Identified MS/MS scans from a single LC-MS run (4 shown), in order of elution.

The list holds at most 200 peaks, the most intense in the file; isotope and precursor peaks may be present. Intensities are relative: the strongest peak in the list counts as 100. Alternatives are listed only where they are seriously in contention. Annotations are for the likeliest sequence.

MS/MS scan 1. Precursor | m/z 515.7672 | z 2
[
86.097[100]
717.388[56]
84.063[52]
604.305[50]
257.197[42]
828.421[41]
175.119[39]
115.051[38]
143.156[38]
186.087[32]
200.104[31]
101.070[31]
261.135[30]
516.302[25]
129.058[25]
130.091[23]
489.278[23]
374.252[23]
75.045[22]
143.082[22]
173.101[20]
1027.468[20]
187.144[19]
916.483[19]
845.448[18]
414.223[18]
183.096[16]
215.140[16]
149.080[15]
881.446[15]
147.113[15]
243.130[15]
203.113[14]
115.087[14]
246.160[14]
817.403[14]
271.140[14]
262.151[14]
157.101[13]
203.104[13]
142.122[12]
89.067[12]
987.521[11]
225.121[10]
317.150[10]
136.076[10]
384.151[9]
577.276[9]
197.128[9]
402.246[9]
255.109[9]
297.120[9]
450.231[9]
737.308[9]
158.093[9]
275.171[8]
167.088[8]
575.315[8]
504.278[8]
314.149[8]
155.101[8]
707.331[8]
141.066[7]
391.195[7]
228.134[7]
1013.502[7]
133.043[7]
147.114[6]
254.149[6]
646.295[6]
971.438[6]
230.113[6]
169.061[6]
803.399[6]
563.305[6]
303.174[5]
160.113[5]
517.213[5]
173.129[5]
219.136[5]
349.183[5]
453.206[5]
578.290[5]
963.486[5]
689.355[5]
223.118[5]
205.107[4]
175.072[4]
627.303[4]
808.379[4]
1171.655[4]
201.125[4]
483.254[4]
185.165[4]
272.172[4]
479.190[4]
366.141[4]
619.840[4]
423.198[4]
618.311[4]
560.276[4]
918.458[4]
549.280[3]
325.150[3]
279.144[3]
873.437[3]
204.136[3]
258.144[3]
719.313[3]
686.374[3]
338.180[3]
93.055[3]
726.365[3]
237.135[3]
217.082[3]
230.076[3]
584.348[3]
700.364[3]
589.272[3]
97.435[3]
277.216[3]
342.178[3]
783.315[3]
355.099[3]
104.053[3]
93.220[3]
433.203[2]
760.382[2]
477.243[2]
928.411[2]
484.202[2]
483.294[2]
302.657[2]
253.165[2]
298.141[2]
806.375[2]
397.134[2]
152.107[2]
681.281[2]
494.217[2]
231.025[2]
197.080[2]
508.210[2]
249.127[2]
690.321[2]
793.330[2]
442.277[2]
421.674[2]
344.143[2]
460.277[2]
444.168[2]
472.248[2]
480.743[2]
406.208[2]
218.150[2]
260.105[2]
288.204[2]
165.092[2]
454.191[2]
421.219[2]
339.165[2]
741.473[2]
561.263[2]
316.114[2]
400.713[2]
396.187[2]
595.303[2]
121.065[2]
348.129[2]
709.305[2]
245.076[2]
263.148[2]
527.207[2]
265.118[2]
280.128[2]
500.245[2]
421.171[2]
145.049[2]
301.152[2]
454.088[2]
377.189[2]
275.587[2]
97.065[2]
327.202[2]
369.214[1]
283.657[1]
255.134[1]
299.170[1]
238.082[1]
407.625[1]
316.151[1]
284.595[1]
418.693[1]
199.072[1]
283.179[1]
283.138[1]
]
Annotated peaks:
* 175.119 = y1
* 262.151 = y2
* 391.195 = y3
* 504.278 = y4
* 575.315 = y5
* 689.355 = y6
* 803.399 = y7
* 228.134 = b2
* 342.178 = b3
* 158.093 = y1-NH3
* 325.150 = b3-NH3
* 86.097 = imm. L/I
Suggested sequence: LNNNALESR
Assignment confidence: probable, 90%
Chemical formula: C41H71N15O16
Monoisotopic mass: 1029.5203 Da
Precursor error: -0.5 ppm
Precursor neutral mass: 1029.520 Da
Order not fixed by the main ion series: L1-N2

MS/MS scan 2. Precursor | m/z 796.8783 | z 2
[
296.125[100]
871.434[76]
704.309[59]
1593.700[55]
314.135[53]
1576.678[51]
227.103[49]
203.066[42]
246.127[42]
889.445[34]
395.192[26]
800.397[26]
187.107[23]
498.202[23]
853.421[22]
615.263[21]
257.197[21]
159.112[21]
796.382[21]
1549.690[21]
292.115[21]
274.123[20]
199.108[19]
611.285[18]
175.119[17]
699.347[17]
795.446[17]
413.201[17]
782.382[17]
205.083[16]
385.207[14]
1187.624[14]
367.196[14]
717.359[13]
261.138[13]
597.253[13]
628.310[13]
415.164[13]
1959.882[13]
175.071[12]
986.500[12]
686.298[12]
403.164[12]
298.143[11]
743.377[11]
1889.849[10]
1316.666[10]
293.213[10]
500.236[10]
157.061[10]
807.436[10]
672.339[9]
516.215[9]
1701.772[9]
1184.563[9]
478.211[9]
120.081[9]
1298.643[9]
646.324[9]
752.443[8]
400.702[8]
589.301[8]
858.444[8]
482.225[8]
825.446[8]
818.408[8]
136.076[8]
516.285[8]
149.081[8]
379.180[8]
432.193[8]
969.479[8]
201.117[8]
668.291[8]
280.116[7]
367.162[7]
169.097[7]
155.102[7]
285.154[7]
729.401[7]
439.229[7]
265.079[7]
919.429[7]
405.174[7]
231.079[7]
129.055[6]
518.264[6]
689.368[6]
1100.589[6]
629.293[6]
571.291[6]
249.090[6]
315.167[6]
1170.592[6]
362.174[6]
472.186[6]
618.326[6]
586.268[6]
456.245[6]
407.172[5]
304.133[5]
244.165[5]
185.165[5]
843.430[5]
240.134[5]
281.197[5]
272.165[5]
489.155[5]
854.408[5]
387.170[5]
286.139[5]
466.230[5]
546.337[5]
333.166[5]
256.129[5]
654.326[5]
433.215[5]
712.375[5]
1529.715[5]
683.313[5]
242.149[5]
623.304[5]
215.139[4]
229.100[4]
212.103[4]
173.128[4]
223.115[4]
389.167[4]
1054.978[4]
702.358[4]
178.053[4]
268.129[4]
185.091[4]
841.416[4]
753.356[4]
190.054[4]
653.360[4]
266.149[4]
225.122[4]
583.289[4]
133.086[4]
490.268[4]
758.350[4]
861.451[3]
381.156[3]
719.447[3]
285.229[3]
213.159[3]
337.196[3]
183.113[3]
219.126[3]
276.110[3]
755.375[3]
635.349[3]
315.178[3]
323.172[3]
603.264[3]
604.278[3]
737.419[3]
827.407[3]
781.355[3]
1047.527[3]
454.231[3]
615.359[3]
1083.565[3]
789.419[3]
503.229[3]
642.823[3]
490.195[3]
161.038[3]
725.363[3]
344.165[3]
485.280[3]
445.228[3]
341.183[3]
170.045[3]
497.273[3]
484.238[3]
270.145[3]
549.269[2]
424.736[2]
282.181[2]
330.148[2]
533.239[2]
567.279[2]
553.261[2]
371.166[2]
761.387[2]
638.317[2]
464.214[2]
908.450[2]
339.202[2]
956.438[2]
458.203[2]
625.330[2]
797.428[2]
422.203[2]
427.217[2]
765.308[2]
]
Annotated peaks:
* 205.083 = y2
* 292.115 = y3
* 478.211 = y5
* 704.309 = y7
* 285.154 = b3
* 432.193 = b4
* 533.239 = b5
* 646.324 = b6
* 717.359 = b7
* 818.408 = b8
* 889.445 = b9
* 986.500 = b10
* 686.298 = y7-H2O
* 268.129 = b3-NH3
* 415.164 = b4-NH3
* 516.215 = b5-NH3
* 628.310 = b6-H2O
* 629.293 = b6-NH3
* 653.360 = b7-CH4SO
* 699.347 = b7-H2O
* 800.397 = b8-H2O
* 825.446 = b9-CH4SO
* 871.434 = b9-H2O
* 969.479 = b10-NH3
* 1184.563 = b12-H2O
* 618.326 = a6
* 689.368 = a7
* 861.451 = a9
* 270.145 = TAP internal
* 296.125 = PES-H2O internal
* 304.133 = GVM(ox) internal
* 314.135 = PES internal
* 341.183 = ATAP internal
* 344.165 = M(ox)TL-H2O internal
* 362.174 = M(ox)TL internal
* 389.167 = SVSD internal
* 413.201 = PESV internal
* 433.215 = M(ox)TLA internal
* 500.236 = PESVS internal
* 615.263 = PESVSD internal
Suggested sequence: QGVM(ox)TLATAPESVSDA
Assignment confidence: secure, 99%
Chemical formula: C65H109N17O27S
Monoisotopic mass: 1591.7400 Da
Precursor error: +1.3 ppm
Precursor neutral mass: 1591.742 Da
Order not fixed by the main ion series: Q1-V3, S12-V13, D15-A16

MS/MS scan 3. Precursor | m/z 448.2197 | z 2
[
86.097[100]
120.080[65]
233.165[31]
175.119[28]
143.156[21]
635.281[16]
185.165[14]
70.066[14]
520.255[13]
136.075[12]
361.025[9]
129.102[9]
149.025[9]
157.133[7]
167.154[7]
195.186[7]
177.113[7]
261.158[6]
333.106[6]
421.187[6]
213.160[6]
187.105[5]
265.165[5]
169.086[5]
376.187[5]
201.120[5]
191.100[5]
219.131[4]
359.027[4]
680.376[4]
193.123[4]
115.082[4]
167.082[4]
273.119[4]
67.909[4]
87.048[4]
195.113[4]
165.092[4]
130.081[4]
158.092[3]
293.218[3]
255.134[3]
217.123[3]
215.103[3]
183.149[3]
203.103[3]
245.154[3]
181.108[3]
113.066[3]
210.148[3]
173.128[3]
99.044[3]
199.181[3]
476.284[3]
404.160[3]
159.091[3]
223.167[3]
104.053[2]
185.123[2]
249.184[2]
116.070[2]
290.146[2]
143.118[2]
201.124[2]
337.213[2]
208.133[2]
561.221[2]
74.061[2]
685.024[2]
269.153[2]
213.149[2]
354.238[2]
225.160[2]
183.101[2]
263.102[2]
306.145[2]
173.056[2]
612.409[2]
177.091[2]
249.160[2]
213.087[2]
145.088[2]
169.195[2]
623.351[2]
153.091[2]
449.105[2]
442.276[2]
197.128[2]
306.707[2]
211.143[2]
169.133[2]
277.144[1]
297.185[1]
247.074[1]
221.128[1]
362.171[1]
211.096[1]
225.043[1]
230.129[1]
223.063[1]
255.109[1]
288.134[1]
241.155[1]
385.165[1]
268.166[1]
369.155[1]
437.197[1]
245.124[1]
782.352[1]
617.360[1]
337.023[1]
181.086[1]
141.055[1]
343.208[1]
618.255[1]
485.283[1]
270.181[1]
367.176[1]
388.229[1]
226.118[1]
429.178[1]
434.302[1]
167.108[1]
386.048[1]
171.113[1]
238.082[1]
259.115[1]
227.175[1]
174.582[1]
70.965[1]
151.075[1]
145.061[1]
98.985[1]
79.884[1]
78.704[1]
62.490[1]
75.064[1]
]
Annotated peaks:
* 175.119 = y1
* 290.146 = y2
* 421.187 = y3
* 520.255 = y4
* 635.281 = y5
* 782.352 = y6
* 261.158 = b2
* 376.187 = b3
* 158.092 = y1-NH3
* 273.119 = y2-NH3
* 404.160 = y3-NH3
* 618.255 = y5-NH3
* 233.165 = a2
* 215.103 = DV internal
* 247.074 = MD internal
* 263.102 = FD internal
* 362.171 = FDV internal
* 86.097 = imm. L/I
* 104.053 = imm. M
* 120.080 = imm. F
Suggested sequence: LFDVMDR
Assignment confidence: secure, 99%
Chemical formula: C39H62N10O12S
Monoisotopic mass: 894.4269 Da
Precursor error: -2.3 ppm
Precursor neutral mass: 894.425 Da
Order not fixed by the main ion series: none

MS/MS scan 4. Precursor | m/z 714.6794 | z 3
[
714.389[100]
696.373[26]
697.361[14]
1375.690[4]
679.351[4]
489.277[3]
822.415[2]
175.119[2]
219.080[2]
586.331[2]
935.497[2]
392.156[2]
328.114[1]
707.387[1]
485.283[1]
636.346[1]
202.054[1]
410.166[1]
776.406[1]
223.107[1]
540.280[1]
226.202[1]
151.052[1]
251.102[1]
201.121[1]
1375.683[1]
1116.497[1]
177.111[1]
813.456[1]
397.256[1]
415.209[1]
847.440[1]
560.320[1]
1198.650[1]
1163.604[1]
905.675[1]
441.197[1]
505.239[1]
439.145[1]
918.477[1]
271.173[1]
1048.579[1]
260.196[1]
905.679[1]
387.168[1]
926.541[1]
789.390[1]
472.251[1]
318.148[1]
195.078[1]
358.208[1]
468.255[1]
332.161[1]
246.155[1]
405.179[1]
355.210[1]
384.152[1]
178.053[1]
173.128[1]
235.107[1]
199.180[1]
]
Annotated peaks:
* 260.196 = y2
* 397.256 = y3
* 560.320 = y4
* 707.387 = y5
* 822.415 = y6
* 935.497 = y7
* 468.255 = y7(2+)
* 1048.579 = y8
* 1163.604 = y9
* 1375.690 = y11
* 219.080 = b2
* 318.148 = b3
* 405.179 = b4
* 918.477 = y7-NH3
* 387.168 = b4-H2O
* 328.114 = PDD internal
* 441.197 = PDDL internal
Suggested sequence: AM(ox)VSYAQPDDLIDFYHLK
Assignment confidence: secure, 99%
Chemical formula: C98H144N22O30S
Monoisotopic mass: 2141.0139 Da
Precursor error: +1.1 ppm
Precursor neutral mass: 2141.016 Da
Order not fixed by the main ion series: A1-M2, Y5-Q7, P8-D9, L17-K18

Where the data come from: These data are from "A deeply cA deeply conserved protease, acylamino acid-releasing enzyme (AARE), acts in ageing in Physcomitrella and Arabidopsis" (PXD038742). The study examines the role of acylamino acid-releasing enzymes (AARE), proteases acting on oxidized proteins, in plant ageing in the moss Physcomitrella and in Arabidopsis. Proteomics here covers immunoprecipitations of Citrine-tagged PpAARE isoforms from Physcomitrella protonema to identify the tagged protein and its interaction partners, including other AARE isoforms. Protonema extracts; anti-GFP (GFP-Trap) immunoprecipitation of Citrine-tagged AARE; SDS-PAGE band excision or on-bead trypsin digestion, C18 StageTips; nanoLC-MS/MS on Orbitrap Q Exactive Plus; Mascot and MaxQuant label-free quantification. Sample details: organism: Physcomitrella patens. The proteins had been digested by trypsin.